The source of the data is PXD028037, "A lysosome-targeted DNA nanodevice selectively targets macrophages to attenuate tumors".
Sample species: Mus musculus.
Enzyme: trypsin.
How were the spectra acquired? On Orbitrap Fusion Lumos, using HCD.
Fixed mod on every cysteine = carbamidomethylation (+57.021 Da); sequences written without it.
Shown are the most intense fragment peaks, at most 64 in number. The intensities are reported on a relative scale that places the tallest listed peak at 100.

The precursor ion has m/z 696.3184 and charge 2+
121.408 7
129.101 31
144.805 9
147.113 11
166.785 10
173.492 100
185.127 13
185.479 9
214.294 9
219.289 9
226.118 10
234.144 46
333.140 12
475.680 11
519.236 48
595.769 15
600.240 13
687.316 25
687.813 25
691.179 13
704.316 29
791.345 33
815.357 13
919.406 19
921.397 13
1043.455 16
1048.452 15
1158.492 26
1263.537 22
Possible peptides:
#1 KDNLNDDEVDSK (99%)
PTMs: none
Calculated mass: 1390.6212 Da
Backbone bonds with an ion: 6 of 11
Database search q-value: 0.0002
Protein: Tyrosine-protein kinase Lyn (Lyn, P25911)
Precursor neutral mass: 1390.622 Da
Residues the ladder does not order: D2-L4, N5-D7, E8-V9
Ions assigned:
147.113 → y1
234.144 → y2
921.397 → y8
1263.537 → y11
815.357 → b7
1043.455 → b9
1158.492 → b10
129.101 → y1-H2O
226.118 → b2-H2O
687.316 → precursor-H2O++
687.813 → precursor-NH3++